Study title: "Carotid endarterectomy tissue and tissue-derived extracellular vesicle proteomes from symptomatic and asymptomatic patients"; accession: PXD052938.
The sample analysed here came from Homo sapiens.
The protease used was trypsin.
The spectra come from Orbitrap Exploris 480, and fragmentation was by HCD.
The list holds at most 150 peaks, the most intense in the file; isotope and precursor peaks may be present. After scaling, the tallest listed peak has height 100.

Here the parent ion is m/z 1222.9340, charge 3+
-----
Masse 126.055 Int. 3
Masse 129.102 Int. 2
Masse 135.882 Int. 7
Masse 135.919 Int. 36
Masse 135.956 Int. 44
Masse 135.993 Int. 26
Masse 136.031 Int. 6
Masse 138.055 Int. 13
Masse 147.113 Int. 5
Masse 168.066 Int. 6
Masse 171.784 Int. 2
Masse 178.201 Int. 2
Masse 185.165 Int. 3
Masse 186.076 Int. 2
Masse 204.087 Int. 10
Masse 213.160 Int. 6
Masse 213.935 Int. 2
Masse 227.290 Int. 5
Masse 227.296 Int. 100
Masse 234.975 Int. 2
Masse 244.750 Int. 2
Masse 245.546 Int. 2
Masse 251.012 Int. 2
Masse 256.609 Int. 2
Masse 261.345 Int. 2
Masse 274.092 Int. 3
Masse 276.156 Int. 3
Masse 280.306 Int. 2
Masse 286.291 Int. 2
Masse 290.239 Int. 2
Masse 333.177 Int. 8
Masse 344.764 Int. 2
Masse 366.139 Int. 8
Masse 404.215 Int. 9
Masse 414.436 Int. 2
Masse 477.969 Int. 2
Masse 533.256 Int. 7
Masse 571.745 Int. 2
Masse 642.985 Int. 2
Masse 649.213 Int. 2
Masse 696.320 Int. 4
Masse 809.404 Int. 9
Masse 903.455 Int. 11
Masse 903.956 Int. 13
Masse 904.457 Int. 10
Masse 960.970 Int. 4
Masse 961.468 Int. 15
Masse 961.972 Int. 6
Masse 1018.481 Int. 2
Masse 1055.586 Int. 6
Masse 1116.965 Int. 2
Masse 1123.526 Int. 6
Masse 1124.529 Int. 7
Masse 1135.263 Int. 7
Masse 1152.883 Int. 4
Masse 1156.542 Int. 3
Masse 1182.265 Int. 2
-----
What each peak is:
y1 147.113
y2 276.156
y3 333.177
y4 404.215
y5 533.256
y6 696.320
y7 809.404
y10 1123.526
y16^2 903.455
y17^2 960.970
y18^2 1018.481
b2 213.160
b11 1055.586
y1-H2O 129.102
a2 185.165
y16^2 isotope 903.956
y16^2 2nd isotope 904.457
y10 isotope 1124.529
Putative peptide: VLVSLSAGGRDEGNYLDDALVRQDAQDLYEAGEK, good, 90%
Theoretical neutral mass: 3665.7809 Da; Mass error: -0.2 ppm; Cleavages seen: 13 of 33; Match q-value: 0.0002; Observed mass: 3665.780 Da; Stretches of unproven order: V1-L2, V3-D11, E12-L16, A19-D24, A25-D27